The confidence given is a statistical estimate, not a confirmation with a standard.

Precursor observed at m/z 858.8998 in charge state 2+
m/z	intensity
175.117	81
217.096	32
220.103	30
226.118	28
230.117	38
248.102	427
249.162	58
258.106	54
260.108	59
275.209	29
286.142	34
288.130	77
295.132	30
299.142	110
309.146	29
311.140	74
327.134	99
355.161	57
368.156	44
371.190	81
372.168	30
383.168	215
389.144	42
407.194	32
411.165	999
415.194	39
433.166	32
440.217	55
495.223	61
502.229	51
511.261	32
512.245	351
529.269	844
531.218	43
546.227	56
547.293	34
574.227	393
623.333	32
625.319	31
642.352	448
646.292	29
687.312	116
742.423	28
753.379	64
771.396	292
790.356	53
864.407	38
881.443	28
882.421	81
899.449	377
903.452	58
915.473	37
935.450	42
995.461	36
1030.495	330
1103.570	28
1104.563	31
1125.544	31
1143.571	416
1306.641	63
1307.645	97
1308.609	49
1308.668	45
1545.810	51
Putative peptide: [Carbamyl]-GFYYLMQELPQER
Confidence: probable, 90%
PTMs: carbamylation on the N-terminus
Molecular formula: C78H113N19O23S
Calculated mass: 1715.7977 Da
Error: -7.4 ppm
Share of listed intensity explained: 82%
Organism: Rattus norvegicus
Observed mass: 1715.785 Da
Order not fixed by the main ion series: G1-F2, P10-E12
Fragment ions: 175.117 y1, 226.118 internal PQ, 248.102 b2, 258.106 internal QE, 260.108 internal MQ, 311.140 internal FY, 327.134 internal YY, 355.161 internal PQE, 371.190 internal QEL, 383.168 a3, 389.144 internal MQE, 411.165 b3, 415.194 y3-NH3, 440.217 internal YYL, 502.229 internal LMQE, 511.261 y4-H2O, 512.245 y4-NH3, 529.269 y4, 574.227 b4, 642.352 y5, 687.312 b5, 753.379 y6-H2O, 771.396 y6, 881.443 y7-H2O, 882.421 y7-NH3, 899.449 y7, 1030.495 y8, 1143.571 y9, 1306.641 y10, 1307.645 y10 13C

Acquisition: The sample was taken from Rattus norvegicus. Sample details: strain: Sprague-Dawley; material: liver tissue. Peptides were produced with trypsin as the protease. Acquired on impact II.